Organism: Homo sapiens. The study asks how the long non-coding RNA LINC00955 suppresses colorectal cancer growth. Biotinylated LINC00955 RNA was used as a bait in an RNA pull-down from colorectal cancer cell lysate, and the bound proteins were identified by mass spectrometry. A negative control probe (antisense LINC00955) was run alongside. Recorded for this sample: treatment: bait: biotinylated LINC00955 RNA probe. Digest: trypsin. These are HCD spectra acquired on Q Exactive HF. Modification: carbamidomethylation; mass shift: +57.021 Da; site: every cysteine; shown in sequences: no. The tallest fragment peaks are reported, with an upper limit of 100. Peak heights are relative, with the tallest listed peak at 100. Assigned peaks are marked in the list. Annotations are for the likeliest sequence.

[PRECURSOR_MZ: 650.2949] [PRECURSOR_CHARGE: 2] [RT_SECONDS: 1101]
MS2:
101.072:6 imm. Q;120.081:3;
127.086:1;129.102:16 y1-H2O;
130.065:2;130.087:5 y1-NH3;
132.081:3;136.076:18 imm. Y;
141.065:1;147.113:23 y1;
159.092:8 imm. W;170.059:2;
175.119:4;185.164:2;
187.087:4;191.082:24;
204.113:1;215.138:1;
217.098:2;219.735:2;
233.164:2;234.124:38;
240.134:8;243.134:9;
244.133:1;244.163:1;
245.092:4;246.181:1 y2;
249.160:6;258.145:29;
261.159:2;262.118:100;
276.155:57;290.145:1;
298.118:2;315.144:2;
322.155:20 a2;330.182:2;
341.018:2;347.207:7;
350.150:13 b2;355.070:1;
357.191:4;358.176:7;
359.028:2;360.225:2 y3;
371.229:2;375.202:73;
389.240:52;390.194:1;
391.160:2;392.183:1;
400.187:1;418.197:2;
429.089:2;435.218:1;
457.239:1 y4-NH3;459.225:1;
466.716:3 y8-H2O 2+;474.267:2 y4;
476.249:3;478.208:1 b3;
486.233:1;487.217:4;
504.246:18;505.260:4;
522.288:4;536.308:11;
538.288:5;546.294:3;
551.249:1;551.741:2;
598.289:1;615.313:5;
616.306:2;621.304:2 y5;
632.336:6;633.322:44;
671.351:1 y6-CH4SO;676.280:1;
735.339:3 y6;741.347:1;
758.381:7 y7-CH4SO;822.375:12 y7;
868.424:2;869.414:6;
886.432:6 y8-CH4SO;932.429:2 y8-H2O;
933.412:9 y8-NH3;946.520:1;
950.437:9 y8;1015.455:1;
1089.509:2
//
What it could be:
* YWQSNM[Oxidation]NNVK, 99%
Mods: oxidation on M6; Mass error: +3.0 ppm; Bonds covered: 8 of 9; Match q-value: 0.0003; From protein: pre-mRNA 3' end processing protein WDR33 (WDR33, Q9C0J8); Protein positions: 187-196; Measured neutral mass: 1298.575 Da